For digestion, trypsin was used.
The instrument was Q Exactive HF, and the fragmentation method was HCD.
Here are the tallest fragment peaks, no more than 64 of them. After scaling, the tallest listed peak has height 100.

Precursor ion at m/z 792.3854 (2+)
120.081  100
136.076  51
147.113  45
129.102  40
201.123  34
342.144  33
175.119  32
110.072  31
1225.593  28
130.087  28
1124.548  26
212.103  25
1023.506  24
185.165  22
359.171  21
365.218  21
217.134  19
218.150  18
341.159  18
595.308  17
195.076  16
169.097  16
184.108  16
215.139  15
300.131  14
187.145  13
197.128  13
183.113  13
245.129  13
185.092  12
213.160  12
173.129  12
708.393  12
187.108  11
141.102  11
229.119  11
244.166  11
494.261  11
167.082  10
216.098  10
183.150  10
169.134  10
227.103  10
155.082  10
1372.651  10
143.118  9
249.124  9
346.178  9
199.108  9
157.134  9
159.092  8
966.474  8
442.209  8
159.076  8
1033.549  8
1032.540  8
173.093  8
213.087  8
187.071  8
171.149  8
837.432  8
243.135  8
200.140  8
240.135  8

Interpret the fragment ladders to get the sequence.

Precursor m/z = 792.3854, charge = 2+, neutral mass = 1582.756 Da.

y-ion ladder, read starting at the C-terminus, from H2O plus a proton (19.018):
y1 147.113: +128.095 = K
y2 218.150: +71.037 = A
y3 365.218: +147.068 = F
y4 494.261: +129.043 = E
y5 595.308: +101.047 = T
y6 708.393: +113.085 = L/I
y7 837.432: +129.039 = E
y8 966.474: +129.042 = E
y9 1023.506: +57.032 = G
y10 1124.548: +101.042 = T
y11 1225.593: +101.045 = T
y12 1372.651: +147.058 = F
Delta mass, final y ion to intact peptide (MH+): 211.11 = possibly N + P

b series, N-terminal residue first, counted from a proton (1.007):
b2 212.103: +211.096 = possibly N + P
b3 359.171: +147.068 = F

Result: <211.096>FTTGEELTEFAK, incomplete where a mass is shown. Each L may be isoleucine.

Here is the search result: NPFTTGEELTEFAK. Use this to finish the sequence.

Gap 211.096 -> NP (211.096)
Total: 1582.752 Da calculated, 1582.756 Da from the precursor.

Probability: 99%
Fragment ions: immonium F = 120.081 | y1-18 = 129.102 | y1-17 = 130.087 | y1 = 147.113 | int. TG = 159.076 | a2 = 184.108 | int. GE = 187.071 | int. LT-28 = 187.145 | b2-17 = 195.076 | int. LT-18 = 197.128 | y2-18 = 200.140 | y2-17 = 201.123 | b2 = 212.103 | int. LT = 215.139 | int. PF-28 = 217.134 | y2 = 218.150 | int. EL = 243.135 | int. PF = 245.129 | int. FT = 249.124 | b3-18 = 341.159 | b3-17 = 342.144 | int. PFT = 346.178 | b3 = 359.171 | y3 = 365.218 | b4-18 = 442.209 | y4 = 494.261 | y5 = 595.308 | y6 = 708.393 | y7 = 837.432 | y8 = 966.474 | y9 = 1023.506 | y10 = 1124.548 | y11 = 1225.593 | y12 = 1372.651